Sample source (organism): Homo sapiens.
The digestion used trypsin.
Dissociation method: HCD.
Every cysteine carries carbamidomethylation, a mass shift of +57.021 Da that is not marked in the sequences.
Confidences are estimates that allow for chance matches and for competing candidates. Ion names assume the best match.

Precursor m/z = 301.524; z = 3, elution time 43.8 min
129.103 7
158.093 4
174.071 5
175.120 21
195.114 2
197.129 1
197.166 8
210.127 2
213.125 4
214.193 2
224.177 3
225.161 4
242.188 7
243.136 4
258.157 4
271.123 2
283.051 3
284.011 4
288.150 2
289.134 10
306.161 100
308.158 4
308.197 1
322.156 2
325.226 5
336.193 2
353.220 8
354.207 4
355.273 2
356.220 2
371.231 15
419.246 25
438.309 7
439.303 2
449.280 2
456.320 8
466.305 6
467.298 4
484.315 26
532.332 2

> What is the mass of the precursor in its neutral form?
Take the m/z, subtract 1.00728, multiply what remains by 3, and you get 901.550 Da.

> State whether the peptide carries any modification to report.
Negative.

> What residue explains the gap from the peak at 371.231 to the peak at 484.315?
Here the gap is 113.084, a match for leucine or isoleucine (L/I) with its residue mass of 113.084.

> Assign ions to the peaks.
175.120: y1 +R | 306.161: y2 +M | 419.246: y3 +I | 210.127: y3^2 | 532.332: y4 +L | 242.188: b2 +KL | 371.231: b3 +E | 484.315: b4 +L | 158.093: y1-NH3 | 288.150: y2-H2O | 289.134: y2-NH3 | 258.157: y4-NH3^2 | 224.177: b2-H2O | 225.161: b2-NH3 | 353.220: b3-H2O | 354.207: b3-NH3 | 466.305: b4-H2O | 214.193: a2 | 456.320: a4 | 243.136: LE internal | 356.220: LEL internal

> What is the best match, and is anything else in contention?
KLELIMR [0.99]

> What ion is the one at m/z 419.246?
The signal at m/z 419.246 corresponds to y3, namely the last 3 residues (IMR), charge 1+.